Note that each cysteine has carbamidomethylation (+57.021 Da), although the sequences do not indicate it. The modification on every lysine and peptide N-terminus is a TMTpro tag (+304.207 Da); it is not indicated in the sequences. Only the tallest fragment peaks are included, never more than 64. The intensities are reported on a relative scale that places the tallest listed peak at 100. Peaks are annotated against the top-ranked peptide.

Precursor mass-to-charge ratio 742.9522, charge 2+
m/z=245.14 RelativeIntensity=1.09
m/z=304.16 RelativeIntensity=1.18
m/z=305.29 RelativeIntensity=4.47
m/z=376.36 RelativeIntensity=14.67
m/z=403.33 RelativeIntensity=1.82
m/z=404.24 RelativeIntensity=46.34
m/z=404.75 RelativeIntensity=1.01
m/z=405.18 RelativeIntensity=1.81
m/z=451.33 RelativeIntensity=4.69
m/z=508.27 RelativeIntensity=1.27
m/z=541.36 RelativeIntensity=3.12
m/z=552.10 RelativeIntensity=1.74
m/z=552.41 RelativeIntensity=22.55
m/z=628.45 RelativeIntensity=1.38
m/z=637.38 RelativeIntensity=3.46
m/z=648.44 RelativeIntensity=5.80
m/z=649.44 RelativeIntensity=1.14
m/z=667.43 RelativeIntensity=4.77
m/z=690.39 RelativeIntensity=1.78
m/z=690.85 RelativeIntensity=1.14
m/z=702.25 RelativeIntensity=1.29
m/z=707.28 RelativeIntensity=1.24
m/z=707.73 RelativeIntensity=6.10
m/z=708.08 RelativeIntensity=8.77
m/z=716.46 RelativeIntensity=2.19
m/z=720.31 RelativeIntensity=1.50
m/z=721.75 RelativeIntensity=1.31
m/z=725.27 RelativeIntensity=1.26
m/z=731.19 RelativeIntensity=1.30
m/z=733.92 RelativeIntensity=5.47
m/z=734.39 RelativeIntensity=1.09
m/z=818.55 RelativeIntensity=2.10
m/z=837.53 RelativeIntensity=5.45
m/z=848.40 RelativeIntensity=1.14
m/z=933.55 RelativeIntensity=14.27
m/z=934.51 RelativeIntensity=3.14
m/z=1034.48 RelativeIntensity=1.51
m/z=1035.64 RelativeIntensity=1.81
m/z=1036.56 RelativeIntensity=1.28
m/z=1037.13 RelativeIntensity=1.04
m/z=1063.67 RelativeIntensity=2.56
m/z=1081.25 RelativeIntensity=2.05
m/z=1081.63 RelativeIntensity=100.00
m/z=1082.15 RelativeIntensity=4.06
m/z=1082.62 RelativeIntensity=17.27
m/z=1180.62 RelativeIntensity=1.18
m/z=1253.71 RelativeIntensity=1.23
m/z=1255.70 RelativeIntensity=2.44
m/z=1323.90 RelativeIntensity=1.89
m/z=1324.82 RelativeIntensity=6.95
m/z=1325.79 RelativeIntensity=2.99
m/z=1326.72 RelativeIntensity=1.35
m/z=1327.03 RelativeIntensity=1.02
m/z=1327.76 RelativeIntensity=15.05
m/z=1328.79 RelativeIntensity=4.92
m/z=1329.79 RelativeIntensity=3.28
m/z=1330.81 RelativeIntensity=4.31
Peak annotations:
376.36,a1
404.24,b1
451.33,y1
541.36,y7^2
552.41,y2
648.44,b3
667.43,y3
733.92,precursor-H2O^2
818.55,b5
837.53,y5
933.55,b6
934.51,b6 isotope
1063.67,y7-H2O
1081.63,y7
Best candidate: VPFVADTK, near certain, 99%
Mods: only the fixed ones | Chemical formula: C57[13C]14H115N11[15N]4O18 | Calculated mass: 1483.8896 Da | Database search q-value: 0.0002 | From protein: Putative aminotransferase (KY5_6710c, A0A291QJI4) | Order taken from the database: P2-F3, V4-A5

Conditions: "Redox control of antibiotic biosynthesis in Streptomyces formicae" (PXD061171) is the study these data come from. Organism of origin: Streptomyces formicae. Sample details: material: whole-cell biomass; medium: SFM agar; time: 5 days growth. The digestion used trypsin. Tandem mass spectra were obtained on Orbitrap Eclipse by means of CID fragmentation. Fragment m/z values are accurate only to about 0.5.